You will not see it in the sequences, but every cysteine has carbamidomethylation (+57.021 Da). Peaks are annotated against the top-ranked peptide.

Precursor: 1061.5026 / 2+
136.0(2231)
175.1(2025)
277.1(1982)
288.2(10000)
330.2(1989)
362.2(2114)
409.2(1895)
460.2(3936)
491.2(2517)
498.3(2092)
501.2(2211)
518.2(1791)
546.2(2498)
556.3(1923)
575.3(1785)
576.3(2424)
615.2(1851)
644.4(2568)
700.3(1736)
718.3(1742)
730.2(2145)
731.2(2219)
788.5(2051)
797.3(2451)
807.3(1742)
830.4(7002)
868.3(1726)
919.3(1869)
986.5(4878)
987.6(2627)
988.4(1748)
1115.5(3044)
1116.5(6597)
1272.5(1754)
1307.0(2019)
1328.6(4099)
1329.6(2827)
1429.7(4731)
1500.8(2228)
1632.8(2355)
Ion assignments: 175.1 y1 +R; 288.2 y2 +I; 460.2 y4 +GD; 644.4 y6 +AI; 830.4 y7 +W; 986.5 y9 +GV; 1115.5 y10 +E; 1328.6 y12 +NV; 1429.7 y13 +T; 1500.8 y14 +A; 491.2 b4; 556.3 y5-NH3; 987.6 y9 13C; 1329.6 y12 13C
Possible identities:
- VDEM[+15.9949]MATNVEGVWAIGDIR, high
- VDEMM[+15.9949]ATNVEGVWAIGDIR, very low
Same sequence; the site is what is uncertain.
Chemical formula: C90H144N24O31S2; Theoretical neutral mass: 2120.9871 Da; Cleavages seen: 11 of 18; Protein: Thioredoxin-disulfide reductase (Tery_1699, Q114W0); Residues: 262-280; Neutral mass: 2120.991 Da

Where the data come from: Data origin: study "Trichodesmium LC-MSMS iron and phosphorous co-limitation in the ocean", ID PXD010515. Sample: Trichodesmium erythraeum IMS101. Sample details: strain: IMS101. enzyme=trypsin. Data were collected on Orbitrap Fusion. Fragment tolerance: 0.5 m/z.